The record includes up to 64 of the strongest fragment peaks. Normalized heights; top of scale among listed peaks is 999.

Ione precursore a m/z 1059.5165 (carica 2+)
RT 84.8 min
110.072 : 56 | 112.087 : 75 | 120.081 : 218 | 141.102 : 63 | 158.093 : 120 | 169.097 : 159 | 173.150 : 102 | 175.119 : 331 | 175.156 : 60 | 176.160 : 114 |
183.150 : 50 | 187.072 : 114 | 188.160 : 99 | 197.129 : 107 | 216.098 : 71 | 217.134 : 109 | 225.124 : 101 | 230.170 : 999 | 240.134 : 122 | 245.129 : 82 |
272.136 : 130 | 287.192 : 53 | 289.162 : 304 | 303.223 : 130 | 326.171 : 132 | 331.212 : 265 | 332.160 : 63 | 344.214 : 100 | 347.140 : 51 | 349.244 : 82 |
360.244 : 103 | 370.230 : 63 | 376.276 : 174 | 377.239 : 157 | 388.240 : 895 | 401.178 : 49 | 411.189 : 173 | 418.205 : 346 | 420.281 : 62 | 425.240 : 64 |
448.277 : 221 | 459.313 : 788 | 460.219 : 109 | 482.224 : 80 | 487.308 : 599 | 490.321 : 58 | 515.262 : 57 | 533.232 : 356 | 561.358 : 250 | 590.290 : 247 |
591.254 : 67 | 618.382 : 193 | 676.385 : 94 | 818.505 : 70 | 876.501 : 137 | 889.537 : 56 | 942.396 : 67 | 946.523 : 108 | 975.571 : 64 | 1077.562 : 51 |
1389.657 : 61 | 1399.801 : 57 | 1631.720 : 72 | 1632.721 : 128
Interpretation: [+229.1629]-TGVPFSQMVFFDDENR, probability 99%
Modified residues: a TMT 6/10/11-plex tag on the N-terminus; Calculated mass: 2117.0091 Da; Error: +4.4 ppm; Matched intensity: 62%; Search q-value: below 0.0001; Source protein: Magnesium-dependent phosphatase 1 (Mdp1, Q9D967); Residues: 111-126; Protein's organism: Mus musculus; Neutral mass: 2117.018 Da; Order not shown by the fragments: T1-G2, P4-Q7, F10-D12
Ions assigned:
* 112.09 = imm. R-NH3
* 120.08 = imm. F
* 158.09 = y_1-NH3
* 175.12 = y_1
* 197.13 = internal-VP
* 216.10 = internal-SQ
* 217.13 = internal-PF-CO
* 230.17 = whole tag
* 245.13 = internal-PF
* 272.14 = y_2-NH3
* 289.16 = y_2
* 303.22 = a_1
* 332.16 = internal-PFS
* 347.14 = internal-SQM
* 360.24 = a_2
* 370.23 = b_2-H2O
* 388.24 = b_2
* 401.18 = y_3-NH3
* 418.21 = y_3
* 459.31 = a_3
* 460.22 = internal-PFSQ
* 487.31 = b_3
* 533.23 = y_4
* 942.40 = y_7
* 946.52 = b_7
* 1077.56 = b_8
* 1631.72 = y_13
* 1632.72 = y_13 iso1

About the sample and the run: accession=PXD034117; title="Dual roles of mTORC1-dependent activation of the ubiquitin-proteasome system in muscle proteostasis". The sample is from Mus musculus. The sample: material: skeletal muscle. Enzyme: trypsin. Instrument of acquisition: Q Exactive HF.